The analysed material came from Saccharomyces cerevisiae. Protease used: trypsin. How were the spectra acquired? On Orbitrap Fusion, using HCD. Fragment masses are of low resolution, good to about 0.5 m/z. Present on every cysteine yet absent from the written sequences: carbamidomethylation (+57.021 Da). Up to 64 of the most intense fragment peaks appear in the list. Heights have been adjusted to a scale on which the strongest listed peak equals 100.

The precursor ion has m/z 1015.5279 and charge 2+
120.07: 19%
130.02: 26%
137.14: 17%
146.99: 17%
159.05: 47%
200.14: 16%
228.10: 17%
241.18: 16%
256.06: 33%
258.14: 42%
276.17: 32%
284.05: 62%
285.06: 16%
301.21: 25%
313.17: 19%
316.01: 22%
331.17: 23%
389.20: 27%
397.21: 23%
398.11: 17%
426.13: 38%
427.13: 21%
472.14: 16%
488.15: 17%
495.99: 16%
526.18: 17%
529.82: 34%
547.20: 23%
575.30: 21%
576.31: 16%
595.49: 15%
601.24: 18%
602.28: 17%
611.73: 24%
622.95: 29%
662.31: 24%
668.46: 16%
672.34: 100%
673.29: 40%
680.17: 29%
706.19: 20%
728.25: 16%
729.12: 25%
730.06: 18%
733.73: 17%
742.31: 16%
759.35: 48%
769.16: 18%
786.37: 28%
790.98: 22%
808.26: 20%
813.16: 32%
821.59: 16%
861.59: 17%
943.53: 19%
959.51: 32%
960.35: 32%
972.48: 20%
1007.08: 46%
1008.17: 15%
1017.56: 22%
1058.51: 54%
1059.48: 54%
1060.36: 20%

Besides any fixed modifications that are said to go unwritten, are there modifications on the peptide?
No modification to report.

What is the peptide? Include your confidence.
{"RYNLPDTVVWNPWIEK": "very strong"}

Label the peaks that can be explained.
- 130.02: y1-NH3
- 146.99: y1
- 159.05: imm(W)
- 258.14: y2-H2O
- 276.17: y2
- 389.20: y3
- 529.82: b9(2+)
- 547.20: b4
- 575.30: y4
- 622.95: b10(2+)
- 672.34: y5
- 673.29: y5 M+1
- 742.31: b6-NH3
- 759.35: b6
- 786.37: y6
- 959.51: b8
- 972.48: y7
- 1058.51: b9

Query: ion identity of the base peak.
m/z 672.34 is assigned as y5, that is, the last 5 residues (PWIEK), charge 1+.

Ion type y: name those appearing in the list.
y1, y2, y3, y4, y5, y6 and y7.

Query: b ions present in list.
b4, b6, b8, b9 and b10.

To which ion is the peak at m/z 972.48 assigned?
Ion: y7. m/z: 972.48. Corresponds to the last 7 residues (WNPWIEK), charge 1+.